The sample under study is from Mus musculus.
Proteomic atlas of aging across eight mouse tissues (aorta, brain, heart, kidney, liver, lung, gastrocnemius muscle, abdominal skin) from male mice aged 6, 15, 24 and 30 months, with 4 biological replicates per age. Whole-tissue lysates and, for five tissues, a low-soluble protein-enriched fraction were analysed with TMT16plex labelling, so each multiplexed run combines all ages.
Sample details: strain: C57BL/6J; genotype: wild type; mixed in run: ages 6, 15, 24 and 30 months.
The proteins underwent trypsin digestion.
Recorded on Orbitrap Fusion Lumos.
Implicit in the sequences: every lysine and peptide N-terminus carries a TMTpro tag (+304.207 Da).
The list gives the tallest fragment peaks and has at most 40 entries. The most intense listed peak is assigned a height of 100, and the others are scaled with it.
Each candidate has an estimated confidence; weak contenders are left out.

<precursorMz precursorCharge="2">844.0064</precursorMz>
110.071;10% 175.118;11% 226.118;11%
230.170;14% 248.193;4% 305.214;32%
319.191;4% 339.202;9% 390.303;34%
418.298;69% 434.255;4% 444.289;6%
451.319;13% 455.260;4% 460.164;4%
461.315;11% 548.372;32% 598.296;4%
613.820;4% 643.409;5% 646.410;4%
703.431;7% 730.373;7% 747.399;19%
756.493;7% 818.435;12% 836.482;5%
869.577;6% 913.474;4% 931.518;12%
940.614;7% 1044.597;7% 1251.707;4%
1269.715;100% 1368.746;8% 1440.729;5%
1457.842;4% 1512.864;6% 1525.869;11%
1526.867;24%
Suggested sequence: LPQLLAPSSTSLR
Posterior probability: 99%
Modified residues: only the fixed ones
Share of listed intensity explained: 65%
Cleavages seen: 6 of 12
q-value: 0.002
From protein: Dedicator of cytokinesis protein 6 (Dock6, Q8VDR9)
Protein positions: 2055-2067
Measured neutral mass: 1685.998 Da
Order not shown by the fragments: P2-Q3, P7-L12
Fragment assignments: {"175.12": "y1", "226.12": "internal-PQ", "305.21": "cleaved tag", "339.20": "internal-PQL", "390.30": "a1", "418.30": "b1", "643.41": "b3", "730.37": "y7-NH3", "747.40": "y7", "756.49": "b4", "818.44": "y8", "869.58": "b5", "931.52": "y9", "940.61": "b6", "1044.60": "y10", "1251.71": "y12-H2O", "1269.72": "y12"}